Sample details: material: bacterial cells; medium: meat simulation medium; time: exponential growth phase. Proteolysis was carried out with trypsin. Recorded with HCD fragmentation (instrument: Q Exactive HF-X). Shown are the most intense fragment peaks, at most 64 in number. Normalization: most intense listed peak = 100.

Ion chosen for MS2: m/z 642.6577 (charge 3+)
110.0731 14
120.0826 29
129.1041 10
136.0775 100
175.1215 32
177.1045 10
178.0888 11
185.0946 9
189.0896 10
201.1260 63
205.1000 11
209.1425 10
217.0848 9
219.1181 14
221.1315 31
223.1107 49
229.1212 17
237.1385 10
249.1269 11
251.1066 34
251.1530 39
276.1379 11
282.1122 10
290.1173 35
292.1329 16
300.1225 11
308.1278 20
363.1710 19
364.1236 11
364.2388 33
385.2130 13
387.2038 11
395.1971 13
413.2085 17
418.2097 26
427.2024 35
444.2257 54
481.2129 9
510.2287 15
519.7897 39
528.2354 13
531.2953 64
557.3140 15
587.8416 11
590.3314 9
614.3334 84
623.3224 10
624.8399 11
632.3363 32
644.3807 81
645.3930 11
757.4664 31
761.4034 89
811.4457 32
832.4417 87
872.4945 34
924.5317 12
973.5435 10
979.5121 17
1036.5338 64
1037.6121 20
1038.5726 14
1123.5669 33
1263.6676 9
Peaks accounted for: y11+ at 1263.67 | y11++ at 632.34 | b2+ +SE at 217.08 | b3+ +M(+15.99) at 364.12 | y1-H2O+ at 129.10 | b3-CH4SO+ at 300.12 | a2+ at 189.09 | immonium H at 110.07 | immonium F at 120.08
Match: SEM(+15.99)VTVPDGIAHFLEHK (0.85)
Mods: oxidation on M3 | Calculated monoisotopic mass: 1924.9353 Da | Mass error: +8.3 ppm | Explained intensity: 8% | Source protein: Pitrilysin family protein (RAK27_06500, A0AAW9K7N5) | Neutral mass: 1924.951 Da